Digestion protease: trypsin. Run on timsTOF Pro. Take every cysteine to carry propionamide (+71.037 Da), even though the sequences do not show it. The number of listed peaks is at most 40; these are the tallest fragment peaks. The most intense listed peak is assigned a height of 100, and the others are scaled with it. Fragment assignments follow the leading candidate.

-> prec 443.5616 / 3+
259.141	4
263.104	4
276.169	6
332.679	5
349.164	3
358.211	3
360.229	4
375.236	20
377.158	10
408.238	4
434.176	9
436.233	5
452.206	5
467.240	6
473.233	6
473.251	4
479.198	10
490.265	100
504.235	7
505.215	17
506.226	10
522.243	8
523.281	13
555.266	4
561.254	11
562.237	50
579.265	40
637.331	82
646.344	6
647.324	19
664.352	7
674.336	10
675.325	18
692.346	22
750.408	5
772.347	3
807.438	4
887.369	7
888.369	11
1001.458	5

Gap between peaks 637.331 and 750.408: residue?
The interval measures 113.077 and matches leucine or isoleucine (L/I), residue mass 113.084.

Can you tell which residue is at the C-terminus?
Arginine, symbol R.

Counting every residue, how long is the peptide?
12 residues.

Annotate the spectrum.
y2 (276.169) | y3 (375.236) | y4 (490.265) | y5 (637.331) | y6 (750.408) | y7 (807.438) | b5 (522.243) | b6 (579.265) | b7 (692.346) | y2-NH3 (259.141) | y3-NH3 (358.211) | y4-NH3 (473.233) | b3-NH3 (377.158) | b4-NH3 (434.176) | b5-H2O (504.235) | b5-NH3 (505.215) | b6-H2O (561.254) | b6-NH3 (562.237) | b7-H2O (674.336) | b7-NH3 (675.325) | a7 (664.352) | int. FD (263.104)

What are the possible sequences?
QQHGAGLFDVTR
Conf.: secure

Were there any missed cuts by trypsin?
None.